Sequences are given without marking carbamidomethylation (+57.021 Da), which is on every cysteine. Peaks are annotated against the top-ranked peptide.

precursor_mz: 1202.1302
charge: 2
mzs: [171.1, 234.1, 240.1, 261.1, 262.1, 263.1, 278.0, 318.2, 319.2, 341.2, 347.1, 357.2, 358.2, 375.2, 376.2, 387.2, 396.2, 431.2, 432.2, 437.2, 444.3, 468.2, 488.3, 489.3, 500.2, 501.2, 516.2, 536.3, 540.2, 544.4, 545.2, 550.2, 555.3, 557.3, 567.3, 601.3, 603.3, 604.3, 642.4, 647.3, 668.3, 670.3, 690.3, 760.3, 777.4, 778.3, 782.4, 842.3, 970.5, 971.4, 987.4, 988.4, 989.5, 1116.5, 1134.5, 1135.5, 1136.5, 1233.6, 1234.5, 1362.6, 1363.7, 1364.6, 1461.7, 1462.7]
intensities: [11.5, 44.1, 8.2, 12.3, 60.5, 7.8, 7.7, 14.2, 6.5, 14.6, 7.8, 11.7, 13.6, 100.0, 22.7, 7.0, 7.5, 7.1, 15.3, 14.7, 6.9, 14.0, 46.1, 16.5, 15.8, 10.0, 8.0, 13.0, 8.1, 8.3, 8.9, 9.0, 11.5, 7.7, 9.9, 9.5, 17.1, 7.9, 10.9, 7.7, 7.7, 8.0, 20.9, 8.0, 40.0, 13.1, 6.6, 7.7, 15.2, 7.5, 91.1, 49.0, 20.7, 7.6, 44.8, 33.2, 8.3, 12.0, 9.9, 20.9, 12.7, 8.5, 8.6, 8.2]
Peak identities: [(261.1, "y2 +NK"), (318.2, "y3 +G"), (431.2, "y4 +L"), (603.3, "y6 +DG"), (690.3, "y7 +S"), (777.4, "y8 +S"), (987.4, "y10 +PL"), (1134.5, "y11 +F"), (1233.6, "y12 +V"), (1362.6, "y13 +E"), (1461.7, "y14 +V"), (262.1, "b2 +NF"), (375.2, "b3 +L"), (545.2, "b5 +IG"), (760.3, "y8-NH3"), (970.5, "y10-NH3"), (1116.5, "y11-H2O"), (357.2, "b3-H2O"), (358.2, "b3-NH3"), (782.4, "b8-H2O"), (234.1, "a2"), (347.1, "a3"), (488.3, "y5 or b4"), (376.2, "b3 M+1"), (604.3, "y6 M+1"), (778.3, "y8 M+1"), (971.4, "y10-NH3 M+1"), (988.4, "y10 M+1"), (1135.5, "y11 M+1"), (1234.5, "y12 M+1"), (1363.7, "y13 M+1"), (1462.7, "y14 M+1")]
Best candidate: NFLIGTGPAAVEVFPLSSDGLGNK
How sure: 99%
PTMs: none
Bonds covered: 14 of 23
Source protein: Twin-arginine translocation pathway signal (Tery_3845, Q10XY7)
Protein positions: 250-273
Species: Trichodesmium erythraeum
Residues the ladder does not order: N1-F2, I4-G5, T6-A10, P15-L16, D19-G20, N23-K24

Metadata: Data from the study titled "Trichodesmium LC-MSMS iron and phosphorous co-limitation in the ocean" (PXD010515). The biological source of the sample is Trichodesmium erythraeum IMS101. Recorded for this sample: strain: IMS101. Proteins were proteolysed with trypsin. The spectra were recorded on Orbitrap Fusion. Fragments were measured at unit resolution, so match them within 0.5 m/z.